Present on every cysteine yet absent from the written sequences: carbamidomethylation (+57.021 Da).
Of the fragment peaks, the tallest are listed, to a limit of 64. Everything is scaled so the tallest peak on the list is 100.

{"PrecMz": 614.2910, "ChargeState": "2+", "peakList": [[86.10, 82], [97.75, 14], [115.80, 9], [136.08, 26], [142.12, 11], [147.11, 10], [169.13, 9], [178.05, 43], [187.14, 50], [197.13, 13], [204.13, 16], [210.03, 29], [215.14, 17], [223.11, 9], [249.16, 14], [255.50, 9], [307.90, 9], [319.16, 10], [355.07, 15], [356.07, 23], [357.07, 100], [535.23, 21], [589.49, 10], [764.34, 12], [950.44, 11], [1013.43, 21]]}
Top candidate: ITSYDITDDGK 0.99
PTMs: none | Chemical formula: C52H82N12O22 | Mass error: +0.6 ppm | Intensity explained: 45% | Bonds covered: 5 of 10
Peaks accounted for: 86.10 is L/I immonium; 136.08 is Y immonium; 147.11 is y1; 187.14 is a2; 197.13 is b2-H2O; 204.13 is y2; 215.14 is b2; 319.16 is y3; 535.23 is y5; 1013.43 is y9

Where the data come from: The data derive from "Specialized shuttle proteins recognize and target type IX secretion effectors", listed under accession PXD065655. The biological material was derived from Flavobacterium johnsoniae. Sample conditions: strain: CJ1827 (streptomycin-resistant derivative of ATCC 17061); material: cell lysate; medium: Casitone Yeast Extract (CYE); extract: anti-GFP co-immunoprecipitation after DSSO cross-linking. Digestion enzyme: trypsin. Spectra were acquired on Q Exactive Plus. Fragments with a clear isotope pattern were recalculated as singly charged ions.